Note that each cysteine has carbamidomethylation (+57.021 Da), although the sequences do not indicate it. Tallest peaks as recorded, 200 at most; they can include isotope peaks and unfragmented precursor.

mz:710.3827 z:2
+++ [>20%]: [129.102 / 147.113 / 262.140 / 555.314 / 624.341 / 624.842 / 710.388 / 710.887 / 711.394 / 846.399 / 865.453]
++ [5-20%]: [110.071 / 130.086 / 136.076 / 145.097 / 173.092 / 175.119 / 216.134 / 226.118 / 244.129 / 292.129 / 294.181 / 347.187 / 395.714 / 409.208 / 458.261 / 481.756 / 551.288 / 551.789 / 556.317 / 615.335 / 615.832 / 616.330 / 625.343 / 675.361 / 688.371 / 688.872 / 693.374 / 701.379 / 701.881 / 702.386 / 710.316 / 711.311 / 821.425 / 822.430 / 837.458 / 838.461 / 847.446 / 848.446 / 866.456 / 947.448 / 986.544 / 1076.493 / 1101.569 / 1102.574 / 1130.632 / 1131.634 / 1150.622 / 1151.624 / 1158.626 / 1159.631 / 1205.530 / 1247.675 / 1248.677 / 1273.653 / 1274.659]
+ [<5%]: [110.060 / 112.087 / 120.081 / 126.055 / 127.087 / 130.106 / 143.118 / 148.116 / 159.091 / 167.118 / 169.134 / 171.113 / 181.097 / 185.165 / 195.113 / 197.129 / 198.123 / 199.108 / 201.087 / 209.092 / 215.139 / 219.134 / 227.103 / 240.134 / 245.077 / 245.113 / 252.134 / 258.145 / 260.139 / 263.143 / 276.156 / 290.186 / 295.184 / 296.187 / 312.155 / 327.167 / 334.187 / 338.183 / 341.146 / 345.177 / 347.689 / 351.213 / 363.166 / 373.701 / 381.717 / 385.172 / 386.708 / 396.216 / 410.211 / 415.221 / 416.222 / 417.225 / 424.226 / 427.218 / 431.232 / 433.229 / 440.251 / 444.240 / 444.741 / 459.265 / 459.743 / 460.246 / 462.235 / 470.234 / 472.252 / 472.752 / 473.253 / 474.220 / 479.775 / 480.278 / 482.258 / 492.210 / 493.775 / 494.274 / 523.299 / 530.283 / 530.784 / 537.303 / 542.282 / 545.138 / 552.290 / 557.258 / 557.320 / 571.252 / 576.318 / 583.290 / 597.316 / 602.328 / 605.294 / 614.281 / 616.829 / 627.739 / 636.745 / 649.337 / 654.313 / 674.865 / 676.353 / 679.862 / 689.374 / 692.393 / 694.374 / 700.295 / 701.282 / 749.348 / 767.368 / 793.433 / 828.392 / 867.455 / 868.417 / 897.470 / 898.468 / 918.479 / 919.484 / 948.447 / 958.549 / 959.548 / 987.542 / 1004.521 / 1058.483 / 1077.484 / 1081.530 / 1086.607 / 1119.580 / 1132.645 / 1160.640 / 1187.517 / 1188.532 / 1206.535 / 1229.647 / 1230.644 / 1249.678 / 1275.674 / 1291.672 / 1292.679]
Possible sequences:
- ATPPRPSGTPPVDK, almost certain, 99%
Modified residues: none
Formula: C62H102N18O20
Matched intensity: 71%
Backbone bonds with an ion: 9 of 13
Stretches of unproven order: P4-R5, P6-T9
Assignments: y1 +K at 147.113, y2 +D at 262.140, y4 +PV at 458.261, y5 +P at 555.314, y9 at 897.470, y11 +PR at 1150.622, y12 +P at 1247.675, y12^2+ at 624.341, y13^2+ +T at 674.865, b2 +AT at 173.092, b5 +PPR at 523.299, b9 at 865.453, b9^2+ at 433.229, b10^2+ +P at 481.756, b11^2+ +P at 530.283, b12 +V at 1158.626, b13 +D at 1273.653, y1-H2O at 129.102, y1-NH3 at 130.086, y2-H2O at 244.129, y2-NH3 at 245.113, y4-H2O at 440.251, y5-H2O at 537.303, y12-H2O^2+ at 615.335, y12-NH3^2+ at 615.832, b3-H2O at 252.134, b8-H2O^2+ at 373.701, b9-H2O at 847.446, b9-H2O^2+ at 424.226, b10-H2O^2+ at 472.752, a2 at 145.097, a9 at 837.458, a12 at 1130.632, precursor-H2O^2+ at 701.379, precursor^2+ at 710.388, int. PP-CO at 167.118, int. PV-CO at 169.134, int. TP-CO at 171.113, int. TP-H2O at 181.097, int. PP at 195.113, int. PV at 197.129, int. TP at 199.108, int. PPV at 294.181, int. PVD at 312.155, int. PPR at 351.213, int. PPVD at 409.208, R-NH3 immonium at 112.087, y1-H2O isotope at 130.106, y1 isotope at 148.116, y2 isotope at 263.143, int. PPVD isotope at 410.211, y4 isotope at 459.265, b10-H2O^2+ isotope at 473.253, b10^2+ isotope at 482.258, b11^2+ isotope at 530.784, y5 isotope at 556.317, y5 2nd isotope at 557.320, y12-NH3^2+ isotope at 616.330, y12-NH3^2+ 2nd isotope at 616.829, y12^2+ isotope at 624.842, y12^2+ 2nd isotope at 625.343, precursor-H2O^2+ isotope at 701.881, precursor-H2O^2+ 2nd isotope at 702.386, precursor^2+ isotope at 710.887, precursor^2+ 2nd isotope at 711.394, a9 isotope at 838.461, b9-H2O isotope at 848.446, b9 isotope at 866.456, b9 2nd isotope at 867.455, y9 isotope at 898.468, a12 isotope at 1131.634, a12 2nd isotope at 1132.645, y11 isotope at 1151.624, b12 isotope at 1159.631, b12 2nd isotope at 1160.640, y12 isotope at 1248.677, y12 2nd isotope at 1249.678, b13 isotope at 1274.659

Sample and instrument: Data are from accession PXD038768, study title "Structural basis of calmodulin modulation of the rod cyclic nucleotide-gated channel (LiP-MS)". Sample organism: Bos taurus. Sample details: material: rod outer segment membranes. Cleaved with trypsin. Instrument: Orbitrap Exploris 480 (fragmentation by HCD).